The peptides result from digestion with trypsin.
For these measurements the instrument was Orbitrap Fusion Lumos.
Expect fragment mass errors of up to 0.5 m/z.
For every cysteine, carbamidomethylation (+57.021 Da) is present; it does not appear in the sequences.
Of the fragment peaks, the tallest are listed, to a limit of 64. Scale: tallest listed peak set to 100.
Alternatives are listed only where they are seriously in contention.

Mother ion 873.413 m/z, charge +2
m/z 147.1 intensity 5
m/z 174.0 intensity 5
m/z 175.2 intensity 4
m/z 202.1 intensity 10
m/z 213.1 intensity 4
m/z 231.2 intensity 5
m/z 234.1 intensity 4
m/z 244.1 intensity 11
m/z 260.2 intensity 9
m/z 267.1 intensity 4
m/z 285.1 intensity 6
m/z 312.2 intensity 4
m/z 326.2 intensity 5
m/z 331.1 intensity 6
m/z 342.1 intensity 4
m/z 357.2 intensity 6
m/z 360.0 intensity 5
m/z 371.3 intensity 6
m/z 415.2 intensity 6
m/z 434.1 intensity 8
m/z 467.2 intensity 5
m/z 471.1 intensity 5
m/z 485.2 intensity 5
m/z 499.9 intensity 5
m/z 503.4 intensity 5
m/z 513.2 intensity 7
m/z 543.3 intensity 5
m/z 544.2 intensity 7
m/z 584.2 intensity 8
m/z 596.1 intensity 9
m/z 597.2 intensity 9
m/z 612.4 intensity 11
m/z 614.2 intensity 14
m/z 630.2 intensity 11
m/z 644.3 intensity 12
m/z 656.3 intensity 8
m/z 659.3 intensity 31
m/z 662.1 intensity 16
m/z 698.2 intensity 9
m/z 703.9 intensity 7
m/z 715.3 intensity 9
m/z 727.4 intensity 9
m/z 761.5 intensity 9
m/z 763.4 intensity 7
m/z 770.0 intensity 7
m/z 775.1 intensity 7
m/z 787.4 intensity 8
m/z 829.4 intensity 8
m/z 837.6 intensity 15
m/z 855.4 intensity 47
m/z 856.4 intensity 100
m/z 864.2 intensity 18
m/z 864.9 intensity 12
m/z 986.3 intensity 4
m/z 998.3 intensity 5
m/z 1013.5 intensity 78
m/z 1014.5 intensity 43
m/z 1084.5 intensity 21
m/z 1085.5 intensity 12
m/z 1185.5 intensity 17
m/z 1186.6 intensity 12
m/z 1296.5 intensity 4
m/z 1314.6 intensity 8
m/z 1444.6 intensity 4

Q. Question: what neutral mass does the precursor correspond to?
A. The calculation (m/z − 1.00728) × 2 returns 1744.811 Da.

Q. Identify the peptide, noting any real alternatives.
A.
1. NSTEETAPEQPQSISK (prob. 99%)

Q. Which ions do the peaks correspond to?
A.
mz,ion
147.1,y1
174.0,a2
202.1,b2
234.1,y2
285.1,b3-H2O
415.2,b4-NH3
434.1,y4
644.3,b6-H2O
659.3,y6
662.1,b6
715.3,b7-H2O
787.4,y7
864.2,parent-H2O++
1013.5,y9
1014.5,y9 isotope
1084.5,y10
1085.5,y10 isotope
1185.5,y11
1186.6,y11 isotope
1296.5,y12-H2O
1314.6,y12

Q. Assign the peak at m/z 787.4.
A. The signal at m/z 787.4 corresponds to y7, namely the last 7 residues (QPQSISK), charge 1+.

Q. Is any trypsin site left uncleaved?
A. None present.

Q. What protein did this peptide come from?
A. Zinc finger and SCAN domain-containing protein 20 (ZSCAN20, P17040), residues 843 to 858.

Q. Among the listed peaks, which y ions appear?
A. y1, y2, y4, y6, y7, y9, y10, y11 and y12.